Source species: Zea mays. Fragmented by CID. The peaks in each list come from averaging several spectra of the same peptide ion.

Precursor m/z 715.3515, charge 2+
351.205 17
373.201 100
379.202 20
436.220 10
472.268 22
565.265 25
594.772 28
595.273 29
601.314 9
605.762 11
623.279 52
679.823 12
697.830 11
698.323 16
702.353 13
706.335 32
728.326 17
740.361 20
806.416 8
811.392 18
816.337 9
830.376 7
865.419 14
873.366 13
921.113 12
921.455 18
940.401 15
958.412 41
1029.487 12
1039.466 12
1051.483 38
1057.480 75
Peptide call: ALGHGEYTEVPEK
Estimated probability: 99%
Not ruled out: n/a
Calculated monoisotopic mass: 1428.6885 Da; Intensity explained: 81%; Bond coverage: 10 of 12
Annotation: y3+ = 373.201; y4+ = 472.268; y5+ = 601.314; y6+ = 702.353; y7+ = 865.419; y9+ = 1051.483; y10++ = 594.772; y11++ = 623.279; y12++ = 679.823; b4+ = 379.202; b5+ = 436.220; b6+ = 565.265; b7+ = 728.326; b9+ = 958.412; b10+ = 1057.480; b9-H2O+ = 940.401; b10-H2O+ = 1039.466; a4+ = 351.205; a10+ = 1029.487; precursor-H2O++ = 706.335; y10++ M+1 = 595.273